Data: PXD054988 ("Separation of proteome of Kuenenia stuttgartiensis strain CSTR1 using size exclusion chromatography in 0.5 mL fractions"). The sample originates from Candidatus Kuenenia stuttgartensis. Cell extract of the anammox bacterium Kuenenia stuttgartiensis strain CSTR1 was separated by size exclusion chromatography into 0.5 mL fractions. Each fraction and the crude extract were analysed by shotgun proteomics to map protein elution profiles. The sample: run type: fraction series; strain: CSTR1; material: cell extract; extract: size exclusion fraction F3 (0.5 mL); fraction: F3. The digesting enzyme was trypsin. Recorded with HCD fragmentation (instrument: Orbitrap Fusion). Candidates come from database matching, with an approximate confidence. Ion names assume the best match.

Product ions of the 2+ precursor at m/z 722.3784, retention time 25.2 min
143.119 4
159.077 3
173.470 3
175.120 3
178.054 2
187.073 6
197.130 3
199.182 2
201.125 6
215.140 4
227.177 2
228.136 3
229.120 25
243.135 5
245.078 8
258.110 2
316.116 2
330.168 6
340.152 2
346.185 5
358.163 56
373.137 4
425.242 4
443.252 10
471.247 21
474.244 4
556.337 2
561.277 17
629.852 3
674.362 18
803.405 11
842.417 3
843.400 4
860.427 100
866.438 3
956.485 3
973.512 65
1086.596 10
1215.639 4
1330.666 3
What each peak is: 159.077 = internal GE-CO, 175.120 = y1, 187.073 = internal GE, 199.182 = internal II-CO, 201.125 = a2, 215.140 = internal EI-CO, 227.177 = internal II, 229.120 = b2, 243.135 = internal EI, 245.078 = internal DE, 330.168 = a3, 340.152 = b3-H2O, 346.185 = y3, 358.163 = b3, 443.252 = a4, 471.247 = b4, 474.244 = y4, 561.277 = y5, 674.362 = y6, 803.405 = y7, 842.417 = y8-H2O, 843.400 = y8-NH3, 860.427 = y8, 956.485 = y9-NH3, 973.512 = y9, 1086.596 = y10, 1215.639 = y11, 1330.666 = y12
Best match: LDEIIGELSQGNR
Reliability: very strong, 99%
Theoretical neutral mass: 1442.7365 Da; Backbone bonds with an ion: 11 of 12; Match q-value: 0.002; Specificity: one end was not made by the enzyme